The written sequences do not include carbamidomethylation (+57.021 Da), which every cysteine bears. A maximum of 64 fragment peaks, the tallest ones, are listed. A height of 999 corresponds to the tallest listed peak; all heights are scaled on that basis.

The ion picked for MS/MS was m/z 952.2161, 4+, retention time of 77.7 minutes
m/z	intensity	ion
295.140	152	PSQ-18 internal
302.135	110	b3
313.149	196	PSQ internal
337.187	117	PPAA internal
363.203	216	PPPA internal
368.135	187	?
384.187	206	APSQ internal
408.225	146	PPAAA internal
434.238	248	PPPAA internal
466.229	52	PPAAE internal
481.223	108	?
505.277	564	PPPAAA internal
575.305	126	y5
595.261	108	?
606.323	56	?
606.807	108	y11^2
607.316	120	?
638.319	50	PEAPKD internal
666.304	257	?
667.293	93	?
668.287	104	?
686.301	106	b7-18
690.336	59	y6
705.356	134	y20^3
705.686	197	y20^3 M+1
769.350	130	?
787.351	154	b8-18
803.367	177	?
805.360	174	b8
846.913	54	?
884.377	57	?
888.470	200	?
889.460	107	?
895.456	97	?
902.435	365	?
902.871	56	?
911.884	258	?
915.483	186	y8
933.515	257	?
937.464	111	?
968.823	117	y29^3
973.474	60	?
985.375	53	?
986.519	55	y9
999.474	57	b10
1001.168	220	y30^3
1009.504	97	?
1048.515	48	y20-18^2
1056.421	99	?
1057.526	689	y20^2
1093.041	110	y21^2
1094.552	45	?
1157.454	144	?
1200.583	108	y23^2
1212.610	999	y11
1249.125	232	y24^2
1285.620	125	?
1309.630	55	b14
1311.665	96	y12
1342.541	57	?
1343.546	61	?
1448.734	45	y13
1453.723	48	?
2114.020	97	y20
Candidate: TAESESVTPPPAAAPSQAPPAAEAEHVPEAPKDVAEEK
Confidence in the match: probable
Runners-up: none found
Mods: none; Explained intensity: 63%; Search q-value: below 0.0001; From protein: Remorin (LOC100499700, C6SVM4); Order not fixed by the main ion series: T1-E3, S4-T8, P11-A14, S16-Q17, P19-E25, P28-E29, P31-K32, V34-K38

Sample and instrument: This sample is of Glycine max origin. Experimental condition: material: leaf; setting: growth chamber, vermiculite; time: 28 days after planting. Digestion was done with trypsin. The instrument used was Q Exactive HF.